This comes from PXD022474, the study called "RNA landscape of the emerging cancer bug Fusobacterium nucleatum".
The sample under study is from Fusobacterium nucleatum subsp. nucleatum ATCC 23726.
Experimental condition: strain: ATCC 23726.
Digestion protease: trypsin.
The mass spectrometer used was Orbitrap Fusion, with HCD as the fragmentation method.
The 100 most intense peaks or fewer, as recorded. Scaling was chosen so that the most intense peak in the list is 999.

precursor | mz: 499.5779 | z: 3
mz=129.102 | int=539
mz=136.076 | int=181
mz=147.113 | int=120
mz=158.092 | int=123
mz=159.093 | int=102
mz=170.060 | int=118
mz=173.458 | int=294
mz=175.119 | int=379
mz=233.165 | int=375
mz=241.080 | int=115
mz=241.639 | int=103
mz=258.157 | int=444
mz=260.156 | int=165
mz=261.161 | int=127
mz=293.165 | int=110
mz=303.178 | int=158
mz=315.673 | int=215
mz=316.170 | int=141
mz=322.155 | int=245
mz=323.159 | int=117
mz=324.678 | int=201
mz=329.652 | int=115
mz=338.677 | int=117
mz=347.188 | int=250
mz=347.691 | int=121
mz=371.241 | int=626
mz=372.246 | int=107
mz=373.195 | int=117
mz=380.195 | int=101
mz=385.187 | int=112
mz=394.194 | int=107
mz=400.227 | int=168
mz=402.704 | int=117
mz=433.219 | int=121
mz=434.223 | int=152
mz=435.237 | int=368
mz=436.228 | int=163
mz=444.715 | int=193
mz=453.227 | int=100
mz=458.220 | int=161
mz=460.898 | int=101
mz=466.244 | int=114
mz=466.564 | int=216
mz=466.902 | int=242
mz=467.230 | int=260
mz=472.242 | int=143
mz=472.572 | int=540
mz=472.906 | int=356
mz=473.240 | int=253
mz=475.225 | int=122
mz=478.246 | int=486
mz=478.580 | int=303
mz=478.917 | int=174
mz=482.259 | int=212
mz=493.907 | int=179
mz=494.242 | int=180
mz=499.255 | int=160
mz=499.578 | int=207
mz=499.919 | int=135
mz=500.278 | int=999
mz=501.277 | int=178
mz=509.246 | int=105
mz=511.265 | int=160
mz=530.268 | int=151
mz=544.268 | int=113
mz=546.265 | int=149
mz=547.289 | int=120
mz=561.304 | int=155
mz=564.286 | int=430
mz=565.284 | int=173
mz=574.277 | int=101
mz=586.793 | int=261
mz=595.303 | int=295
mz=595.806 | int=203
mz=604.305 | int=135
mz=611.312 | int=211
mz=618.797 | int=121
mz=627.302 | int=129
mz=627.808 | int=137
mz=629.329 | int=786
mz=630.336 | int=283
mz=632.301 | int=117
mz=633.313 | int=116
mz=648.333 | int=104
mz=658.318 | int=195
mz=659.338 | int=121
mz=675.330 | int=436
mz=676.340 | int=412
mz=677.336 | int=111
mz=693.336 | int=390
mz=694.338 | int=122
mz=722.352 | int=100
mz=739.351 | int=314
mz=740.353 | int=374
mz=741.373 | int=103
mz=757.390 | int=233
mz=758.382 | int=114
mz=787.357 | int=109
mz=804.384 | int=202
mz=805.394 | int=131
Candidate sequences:
* DKRFEQEELM[Oxidation]R | near certain
Calculated monoisotopic mass: 1495.7089 Da
Error: +2.0 ppm
Intensity explained: 42%
Bonds covered: 9 of 10
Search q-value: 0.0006
Measured neutral mass: 1495.712 Da
Residues whose order the peaks leave open: D1-K2
Identified fragments:
y1-NH3 158.092
y1 175.119
y2-CH4SO 258.157
y2 322.155
y2 iso1 323.159
b5(2+) 338.677
y3-CH4SO 371.241
y3-CH4SO iso1 372.246
b6-NH3(2+) 394.194
b3 400.227
b6(2+) 402.704
internal RFE 433.219
y3 435.237
b7-H2O(2+) 458.220
b7(2+) 467.230
precursor-CH4SO(3+) 478.246
precursor-CH4SO(3+) iso1 478.580
precursor-CH4SO(3+) iso2 478.917
precursor-NH3(3+) 493.907
precursor-NH3(3+) iso1 494.242
precursor(3+) 499.578
b4-NH3 530.268
y4-H2O 546.265
b4 547.289
y4 564.286
y4 iso1 565.284
y9-CH4SO(2+) 595.303
y9-CH4SO(2+) iso1 595.806
y9-NH3(2+) 618.797
y9(2+) 627.302
y9(2+) iso1 627.808
y5-CH4SO 629.329
y5-CH4SO iso1 630.336
b5-H2O 658.318
y5 693.336
y5 iso1 694.338
b6 804.384
b6 iso1 805.394